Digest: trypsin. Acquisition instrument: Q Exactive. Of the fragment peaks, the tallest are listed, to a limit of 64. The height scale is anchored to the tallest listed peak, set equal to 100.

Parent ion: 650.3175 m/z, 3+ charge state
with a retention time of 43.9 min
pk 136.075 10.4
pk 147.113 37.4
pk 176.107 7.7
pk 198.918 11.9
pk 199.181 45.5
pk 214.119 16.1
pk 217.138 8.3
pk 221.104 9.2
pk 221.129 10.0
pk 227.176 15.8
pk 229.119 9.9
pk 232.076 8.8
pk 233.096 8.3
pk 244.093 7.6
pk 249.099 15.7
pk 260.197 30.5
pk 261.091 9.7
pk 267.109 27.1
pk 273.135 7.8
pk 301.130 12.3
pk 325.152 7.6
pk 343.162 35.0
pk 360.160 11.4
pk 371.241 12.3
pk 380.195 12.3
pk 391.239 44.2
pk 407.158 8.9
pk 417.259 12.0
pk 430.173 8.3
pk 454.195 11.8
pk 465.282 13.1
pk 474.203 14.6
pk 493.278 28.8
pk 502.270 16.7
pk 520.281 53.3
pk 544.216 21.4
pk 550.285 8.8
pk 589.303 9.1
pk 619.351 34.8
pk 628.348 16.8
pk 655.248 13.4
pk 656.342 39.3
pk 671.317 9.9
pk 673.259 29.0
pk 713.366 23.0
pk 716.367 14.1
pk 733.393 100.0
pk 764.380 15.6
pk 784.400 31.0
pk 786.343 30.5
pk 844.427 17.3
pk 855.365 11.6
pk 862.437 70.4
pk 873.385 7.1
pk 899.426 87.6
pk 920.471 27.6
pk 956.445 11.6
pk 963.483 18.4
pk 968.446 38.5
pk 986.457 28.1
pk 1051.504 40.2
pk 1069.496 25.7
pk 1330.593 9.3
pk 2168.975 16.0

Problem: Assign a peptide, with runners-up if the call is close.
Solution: LLEHYGADSTENVEMIK, near certain, 99%

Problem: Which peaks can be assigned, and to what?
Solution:
147.113	y1
260.197	y2
391.239	y3
520.281	y4
619.351	y5
733.393	y6
862.437	y7
963.483	y8
227.176	b2
493.278	b4
656.342	b5
713.366	b6
784.400	b7
899.426	b8
986.457	b9
1330.593	b12
502.270	y4-H2O
716.367	y6-NH3
844.427	y7-H2O
968.446	b9-H2O
1069.496	b10-H2O
199.181	a2
465.282	a4
628.348	a5
214.119	internal NV
229.119	internal VE
233.096	internal EM-CO
244.093	internal EN
249.099	internal EH-H2O
261.091	internal EM
267.109	internal EH
273.135	internal HY-CO
301.130	internal HY
325.152	internal ENV-H2O
343.162	internal ENV
360.160	internal VEM
380.195	internal LEH
407.158	internal YGAD
430.173	internal EHY
474.203	internal NVEM
136.075	imm. Y